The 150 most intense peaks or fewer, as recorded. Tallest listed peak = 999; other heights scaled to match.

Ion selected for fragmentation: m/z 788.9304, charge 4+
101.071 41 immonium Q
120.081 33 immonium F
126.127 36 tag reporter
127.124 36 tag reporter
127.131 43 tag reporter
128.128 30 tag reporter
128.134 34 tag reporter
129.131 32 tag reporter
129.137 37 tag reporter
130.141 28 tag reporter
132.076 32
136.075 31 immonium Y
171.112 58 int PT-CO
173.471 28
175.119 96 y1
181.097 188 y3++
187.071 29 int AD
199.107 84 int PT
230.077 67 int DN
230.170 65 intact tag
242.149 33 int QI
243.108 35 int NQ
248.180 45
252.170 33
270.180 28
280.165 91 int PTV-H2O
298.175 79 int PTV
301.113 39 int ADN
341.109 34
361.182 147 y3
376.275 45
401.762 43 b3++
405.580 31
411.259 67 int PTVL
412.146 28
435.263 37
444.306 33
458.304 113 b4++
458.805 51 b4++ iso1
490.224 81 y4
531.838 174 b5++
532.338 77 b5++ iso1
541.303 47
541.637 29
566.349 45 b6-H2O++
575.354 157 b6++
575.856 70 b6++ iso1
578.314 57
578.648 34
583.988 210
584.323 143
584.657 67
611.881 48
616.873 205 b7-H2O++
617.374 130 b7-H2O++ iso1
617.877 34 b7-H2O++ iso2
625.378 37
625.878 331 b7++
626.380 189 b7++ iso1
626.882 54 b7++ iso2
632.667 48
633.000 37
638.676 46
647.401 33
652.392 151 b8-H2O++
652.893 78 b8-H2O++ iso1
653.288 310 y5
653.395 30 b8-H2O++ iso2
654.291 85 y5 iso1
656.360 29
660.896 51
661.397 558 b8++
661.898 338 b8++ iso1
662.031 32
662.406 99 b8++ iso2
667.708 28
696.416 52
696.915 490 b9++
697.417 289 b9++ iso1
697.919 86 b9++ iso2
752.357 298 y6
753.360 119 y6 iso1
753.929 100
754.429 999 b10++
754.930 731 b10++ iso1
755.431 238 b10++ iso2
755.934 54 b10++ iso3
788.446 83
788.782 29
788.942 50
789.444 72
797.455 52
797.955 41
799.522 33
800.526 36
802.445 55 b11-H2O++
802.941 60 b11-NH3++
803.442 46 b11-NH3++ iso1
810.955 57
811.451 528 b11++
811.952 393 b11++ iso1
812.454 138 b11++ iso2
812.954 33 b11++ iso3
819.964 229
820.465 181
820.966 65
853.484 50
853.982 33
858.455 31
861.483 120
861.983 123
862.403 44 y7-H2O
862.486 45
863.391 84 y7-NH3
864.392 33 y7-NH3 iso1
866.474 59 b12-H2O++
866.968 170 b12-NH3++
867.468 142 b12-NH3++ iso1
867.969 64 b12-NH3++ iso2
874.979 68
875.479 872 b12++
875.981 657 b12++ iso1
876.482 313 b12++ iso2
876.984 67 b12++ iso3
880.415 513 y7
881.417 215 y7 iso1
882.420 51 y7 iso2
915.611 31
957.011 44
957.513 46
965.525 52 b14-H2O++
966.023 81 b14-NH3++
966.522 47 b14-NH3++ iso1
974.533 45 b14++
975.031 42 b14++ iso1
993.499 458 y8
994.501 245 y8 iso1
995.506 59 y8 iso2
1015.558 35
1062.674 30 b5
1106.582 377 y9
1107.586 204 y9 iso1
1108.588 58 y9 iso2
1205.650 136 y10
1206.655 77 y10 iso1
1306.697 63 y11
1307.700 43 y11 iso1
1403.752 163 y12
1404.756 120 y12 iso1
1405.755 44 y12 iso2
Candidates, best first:
#1 (+229.16)-K(+229.16)SQIFSTAADNQPTVLIQVYEGER (99%)
Mods: a TMT 6/10/11-plex tag on the N-terminus and a TMT 6/10/11-plex tag on K1 | Intensity explained: 83% | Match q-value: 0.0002 | Organism: Chaetomium thermophilum | Neutral mass: 3151.692 Da | Residues the ladder does not order: K1-Q3, G22-E23

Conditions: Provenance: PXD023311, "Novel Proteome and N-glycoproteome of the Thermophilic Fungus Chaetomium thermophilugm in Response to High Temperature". Material from Thermochaetoides thermophila was analysed. Conditions of this sample: strain: CGMCC 3.17990; material: mycelium; medium: CCM medium; time: 3 days growth; temperature: 30, 50 and 55 °C mixed in one TMT set; fraction: 10. Proteins were cut into peptides with trypsin. How were the spectra acquired? On Q Exactive Plus, using HCD.